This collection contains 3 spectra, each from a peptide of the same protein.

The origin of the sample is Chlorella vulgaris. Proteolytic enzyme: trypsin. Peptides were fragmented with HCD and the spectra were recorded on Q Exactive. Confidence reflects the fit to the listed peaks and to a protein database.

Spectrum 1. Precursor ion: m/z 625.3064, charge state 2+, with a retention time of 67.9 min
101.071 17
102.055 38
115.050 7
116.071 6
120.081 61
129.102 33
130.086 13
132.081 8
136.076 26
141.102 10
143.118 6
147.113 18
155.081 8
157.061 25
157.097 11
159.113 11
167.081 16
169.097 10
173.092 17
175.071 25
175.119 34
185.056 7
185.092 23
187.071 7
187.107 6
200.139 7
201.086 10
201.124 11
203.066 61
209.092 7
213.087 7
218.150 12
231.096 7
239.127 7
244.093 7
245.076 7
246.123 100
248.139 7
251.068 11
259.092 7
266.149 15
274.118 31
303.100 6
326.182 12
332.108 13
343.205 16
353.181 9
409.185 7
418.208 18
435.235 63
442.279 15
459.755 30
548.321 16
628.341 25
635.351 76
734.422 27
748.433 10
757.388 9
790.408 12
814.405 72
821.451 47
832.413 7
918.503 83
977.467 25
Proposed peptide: SDEPSVSIPYR
Match probability: 0.99
Other contenders: none found
Fragment matches: 102.055 = immonium E; 136.076 = immonium Y; 175.071 = a2; 175.119 = y1; 185.056 = b2-18; 203.066 = b2; 332.108 = b3; 418.208 = y3-17; 435.235 = y3; 459.755 = y8^2; 548.321 = y4; 635.351 = y5; 734.422 = y6; 821.451 = y7; 918.503 = y8

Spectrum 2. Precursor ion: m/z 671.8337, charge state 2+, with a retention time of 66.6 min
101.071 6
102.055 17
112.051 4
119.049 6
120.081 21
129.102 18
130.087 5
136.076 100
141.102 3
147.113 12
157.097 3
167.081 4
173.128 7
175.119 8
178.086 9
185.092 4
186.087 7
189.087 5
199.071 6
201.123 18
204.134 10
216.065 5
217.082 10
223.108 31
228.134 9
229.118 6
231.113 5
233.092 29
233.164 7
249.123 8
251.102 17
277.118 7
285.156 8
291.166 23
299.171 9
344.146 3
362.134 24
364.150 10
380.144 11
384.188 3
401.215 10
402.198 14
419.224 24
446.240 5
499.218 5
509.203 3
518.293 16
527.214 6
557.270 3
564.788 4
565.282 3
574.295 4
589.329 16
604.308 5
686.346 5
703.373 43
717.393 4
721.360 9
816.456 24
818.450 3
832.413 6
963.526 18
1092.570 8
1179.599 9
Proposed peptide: YSEFINAVQSGK
Match probability: 0.99
Other contenders: none found
Fragment matches: 101.071 = immonium Q; 102.055 = immonium E; 120.081 = immonium F; 129.102 = y1-18; 130.087 = y1-17; 136.076 = immonium Y; 147.113 = y1; 186.087 = internal NA; 189.087 = internal SE-28; 199.071 = internal SE-18; 204.134 = y2; 217.082 = internal SE; 223.108 = a2; 228.134 = internal IN; 233.092 = b2-18; 249.123 = internal EF-28; 251.102 = b2; 277.118 = internal EF; 285.156 = internal NAV; 291.166 = y3; 299.171 = internal INA; 362.134 = b3-18; 364.150 = internal SEF; 380.144 = b3; 401.215 = y4-18; 402.198 = y4-17; 419.224 = y4; 446.240 = internal FINA; 499.218 = a4; 509.203 = b4-18; 518.293 = y5; 527.214 = b4; 589.329 = y6; 686.346 = y7-17; 703.373 = y7; 816.456 = y8; 963.526 = y9; 1092.570 = y10; 1179.599 = y11

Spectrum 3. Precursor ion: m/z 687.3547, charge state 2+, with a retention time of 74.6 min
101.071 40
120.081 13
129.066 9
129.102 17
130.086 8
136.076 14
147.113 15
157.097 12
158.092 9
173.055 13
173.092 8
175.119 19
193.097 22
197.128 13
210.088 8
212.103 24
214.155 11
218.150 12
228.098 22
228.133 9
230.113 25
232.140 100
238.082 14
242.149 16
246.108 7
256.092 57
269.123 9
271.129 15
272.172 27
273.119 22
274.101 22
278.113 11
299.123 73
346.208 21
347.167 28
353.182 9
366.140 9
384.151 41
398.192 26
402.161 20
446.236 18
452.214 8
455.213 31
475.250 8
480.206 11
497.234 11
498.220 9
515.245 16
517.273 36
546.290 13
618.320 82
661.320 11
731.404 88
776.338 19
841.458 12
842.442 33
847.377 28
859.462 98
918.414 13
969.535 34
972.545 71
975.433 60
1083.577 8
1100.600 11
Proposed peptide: DGTQLQLTAVDGR
Match probability: 0.99
Other contenders: none found
Fragment matches: 101.071 = immonium Q; 158.092 = y1-17; 173.055 = b2; 173.092 = internal TA; 175.119 = y1; 212.103 = internal TQ-18; 214.155 = internal QL-28; 230.113 = internal TQ; 232.140 = y2; 242.149 = internal QL; 246.108 = a3; 256.092 = b3-18; 274.101 = b3; 347.167 = y3; 384.151 = b4-18; 402.161 = b4; 446.236 = y4; 497.234 = b5-18; 498.220 = b5-17; 515.245 = b5; 517.273 = y5; 618.320 = y6; 731.404 = y7; 841.458 = y8-18; 842.442 = y8-17; 859.462 = y8; 972.545 = y9; 1083.577 = y10-17; 1100.600 = y10

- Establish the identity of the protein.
  AAA+ ATPase domain-containing protein (D9Q98_010527, A0A9D4TQK9).

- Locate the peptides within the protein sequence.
  YSEFINAVQSGK (111-122), DGTQLQLTAVDGR (131-143), SDEPSVSIPYR (695-705).

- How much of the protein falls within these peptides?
  Of 708 residues, they cover 36 (5%).